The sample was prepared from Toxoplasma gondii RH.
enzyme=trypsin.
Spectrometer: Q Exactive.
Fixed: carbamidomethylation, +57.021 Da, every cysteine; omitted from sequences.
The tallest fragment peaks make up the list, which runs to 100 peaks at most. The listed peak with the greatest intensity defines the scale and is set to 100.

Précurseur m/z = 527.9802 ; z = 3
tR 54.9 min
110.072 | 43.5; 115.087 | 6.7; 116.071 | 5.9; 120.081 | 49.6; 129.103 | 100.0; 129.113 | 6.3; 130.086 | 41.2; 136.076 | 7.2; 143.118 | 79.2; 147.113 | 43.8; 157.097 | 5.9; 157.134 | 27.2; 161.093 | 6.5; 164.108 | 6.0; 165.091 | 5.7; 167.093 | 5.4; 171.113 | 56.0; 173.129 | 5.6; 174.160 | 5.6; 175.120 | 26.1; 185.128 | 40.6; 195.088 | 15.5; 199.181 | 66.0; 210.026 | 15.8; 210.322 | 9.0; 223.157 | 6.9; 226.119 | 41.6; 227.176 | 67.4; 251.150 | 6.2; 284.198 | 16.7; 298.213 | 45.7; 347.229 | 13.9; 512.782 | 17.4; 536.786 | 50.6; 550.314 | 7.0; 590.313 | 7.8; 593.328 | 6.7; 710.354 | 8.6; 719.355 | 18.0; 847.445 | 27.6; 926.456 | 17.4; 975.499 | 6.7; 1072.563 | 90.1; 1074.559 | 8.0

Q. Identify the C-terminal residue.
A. K, lysine.

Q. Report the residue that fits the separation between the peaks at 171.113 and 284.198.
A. Gap of 113.085 observed, consistent with residue mass 113.084 for leucine or isoleucine (L/I).

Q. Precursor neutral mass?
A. M = (m/z − 1.00728) × 3 = 1580.919 Da.

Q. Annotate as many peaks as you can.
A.
- y1, 147.113
- y3, 347.229
- y5, 590.313
- y6, 719.355
- y7, 847.445
- y8, 975.499
- y9, 1072.563
- y9++, 536.786
- y10++, 593.328
- b2, 171.113
- b3, 284.198
- y1-H2O, 129.103
- y1-NH3, 130.086
- a2, 143.118
- int. AL-CO, 157.134
- int. AL, 185.128
- int. LL-CO, 199.181
- int. PQ, 226.119
- int. LL, 227.176
- int. ALL, 298.213

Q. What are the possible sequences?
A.
#1 VALLLPQKENESLK: 0.99

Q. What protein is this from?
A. Nuclease and tudor domain-containing protein (BN1205_035920, B9PNS2), residues 190 to 203.

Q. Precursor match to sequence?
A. The calculated m/z is 527.9785, so the error is +3.2 ppm.